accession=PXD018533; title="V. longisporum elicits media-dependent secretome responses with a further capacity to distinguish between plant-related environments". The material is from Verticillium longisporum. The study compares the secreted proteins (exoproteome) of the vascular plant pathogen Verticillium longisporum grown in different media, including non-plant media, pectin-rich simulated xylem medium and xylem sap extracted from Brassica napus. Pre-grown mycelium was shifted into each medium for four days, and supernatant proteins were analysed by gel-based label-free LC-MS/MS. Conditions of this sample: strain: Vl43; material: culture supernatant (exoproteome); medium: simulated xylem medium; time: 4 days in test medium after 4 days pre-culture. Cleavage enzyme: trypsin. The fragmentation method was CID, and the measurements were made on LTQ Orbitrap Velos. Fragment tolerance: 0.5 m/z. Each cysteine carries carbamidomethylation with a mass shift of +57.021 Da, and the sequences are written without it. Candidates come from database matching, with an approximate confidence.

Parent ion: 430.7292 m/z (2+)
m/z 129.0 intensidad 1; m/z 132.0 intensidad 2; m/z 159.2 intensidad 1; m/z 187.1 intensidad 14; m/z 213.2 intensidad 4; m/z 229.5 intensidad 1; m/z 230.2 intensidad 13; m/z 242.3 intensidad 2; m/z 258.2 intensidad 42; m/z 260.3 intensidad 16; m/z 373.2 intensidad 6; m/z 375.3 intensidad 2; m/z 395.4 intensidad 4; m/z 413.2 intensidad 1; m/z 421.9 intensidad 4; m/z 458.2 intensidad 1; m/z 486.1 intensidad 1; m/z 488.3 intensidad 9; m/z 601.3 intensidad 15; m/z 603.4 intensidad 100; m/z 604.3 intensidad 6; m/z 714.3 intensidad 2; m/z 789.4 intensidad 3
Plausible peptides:
1. AWDIDLK (firm, 99%)
PTMs: none; Chemical formula: C40H61N9O12; Mass error: -0.1 ppm; Backbone bonds with an ion: 6 of 6; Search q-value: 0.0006; Observed mass: 859.444 Da
Identified fragments: 603.4 y5 | 258.2 b2 | 260.3 y2 | 601.3 b5 | 230.2 a2 | 488.3 y4 | 604.3 y5 13C | 373.2 b3 | 421.9 parent-H2O²⁺ | 395.4 y6²⁺ | 789.4 y6 | 375.3 y3 | 714.3 b6 | 242.3 y2-H2O | 159.2 W immonium